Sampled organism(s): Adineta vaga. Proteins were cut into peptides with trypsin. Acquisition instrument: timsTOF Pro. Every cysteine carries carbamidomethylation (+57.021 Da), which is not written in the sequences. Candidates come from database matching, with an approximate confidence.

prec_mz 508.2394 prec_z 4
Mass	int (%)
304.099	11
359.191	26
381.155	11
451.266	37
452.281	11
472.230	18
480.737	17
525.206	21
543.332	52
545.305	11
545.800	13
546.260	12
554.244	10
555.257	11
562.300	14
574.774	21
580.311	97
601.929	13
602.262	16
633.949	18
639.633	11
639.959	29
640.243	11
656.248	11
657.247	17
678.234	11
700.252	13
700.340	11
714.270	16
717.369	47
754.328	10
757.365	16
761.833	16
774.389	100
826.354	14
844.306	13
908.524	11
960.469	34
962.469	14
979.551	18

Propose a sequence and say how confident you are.
LLGSHQDMGMWGHEYIR
Probability: 0.99

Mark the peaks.
304.10: internal DMG | 359.19: y_5^2 | 381.16: internal HQD | 451.27: y_3 | 472.23: y_7-NH3^2 | 480.74: y_7^2 | 546.26: y_8^2 | 562.30: y_4-H2O | 574.77: y_9^2 | 580.31: y_4 | 601.93: y_15^3 | 602.26: y_15^3 isotope | 639.63: y_16^3 | 700.34: y_5-NH3 | 717.37: y_5 | 757.37: y_6-NH3 | 761.83: y_12^2 | 774.39: y_6 | 960.47: y_7